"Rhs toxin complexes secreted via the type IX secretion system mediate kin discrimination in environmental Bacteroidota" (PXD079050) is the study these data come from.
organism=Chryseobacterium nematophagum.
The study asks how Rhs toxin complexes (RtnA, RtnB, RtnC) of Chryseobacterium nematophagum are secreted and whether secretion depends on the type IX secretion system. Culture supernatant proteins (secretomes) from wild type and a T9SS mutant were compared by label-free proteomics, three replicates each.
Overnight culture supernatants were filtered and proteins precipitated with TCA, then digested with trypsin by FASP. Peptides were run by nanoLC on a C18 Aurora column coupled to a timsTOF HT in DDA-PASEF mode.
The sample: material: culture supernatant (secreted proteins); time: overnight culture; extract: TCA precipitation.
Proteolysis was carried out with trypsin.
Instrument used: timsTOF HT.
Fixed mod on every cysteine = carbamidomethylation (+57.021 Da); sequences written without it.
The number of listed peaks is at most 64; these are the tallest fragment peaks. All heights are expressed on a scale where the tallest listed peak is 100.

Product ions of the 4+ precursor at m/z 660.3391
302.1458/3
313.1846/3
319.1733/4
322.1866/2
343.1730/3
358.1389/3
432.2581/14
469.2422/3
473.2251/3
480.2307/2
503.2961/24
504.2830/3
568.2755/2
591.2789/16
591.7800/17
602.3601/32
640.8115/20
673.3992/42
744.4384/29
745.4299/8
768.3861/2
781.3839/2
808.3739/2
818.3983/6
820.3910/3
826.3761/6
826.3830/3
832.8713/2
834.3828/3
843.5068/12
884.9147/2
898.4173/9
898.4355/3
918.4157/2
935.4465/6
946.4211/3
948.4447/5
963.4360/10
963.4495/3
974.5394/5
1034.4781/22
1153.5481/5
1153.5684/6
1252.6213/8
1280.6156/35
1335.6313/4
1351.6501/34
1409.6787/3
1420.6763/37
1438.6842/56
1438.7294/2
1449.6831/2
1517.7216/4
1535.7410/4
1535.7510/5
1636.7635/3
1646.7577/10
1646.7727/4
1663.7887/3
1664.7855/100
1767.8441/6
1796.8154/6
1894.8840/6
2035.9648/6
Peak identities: y3-NH3 (302.1458) | y3 (319.1733) | b3 (343.1730) | int ADGN (358.1389) | y4 (432.2581) | b9-H2O++ (473.2251) | b14+++ (480.2307) | y5 (503.2961) | b11++ (591.2789) | b11++ iso1 (591.7800) | y6 (602.3601) | b12++ (640.8115) | y7 (673.3992) | y8 (744.4384) | b8-H2O (808.3739) | b8 (826.3830) | y9 (843.5068) | b17++ (898.4173) | a9 (935.4465) | b9-NH3 (946.4211) | b9 (963.4360) | y10 (974.5394) | b10 (1034.4781) | a12 (1252.6213) | b12 (1280.6156) | b13 (1351.6501) | b14-H2O (1420.6763) | b14 (1438.6842) | b15-H2O (1517.7216) | b15 (1535.7410) | b16-H2O (1646.7727) | b16 (1664.7855) | b18 (1894.8840)
ID: RADGNPNTHAFVASPEMVAAVAISGR
How sure: 99%
PTMs: none
Mass error: +7.2 ppm
Backbone bonds with an ion: 17 of 25
Neutral mass: 2637.327 Da
Order not shown by the fragments: R1-D3, G4-T8, S24-R26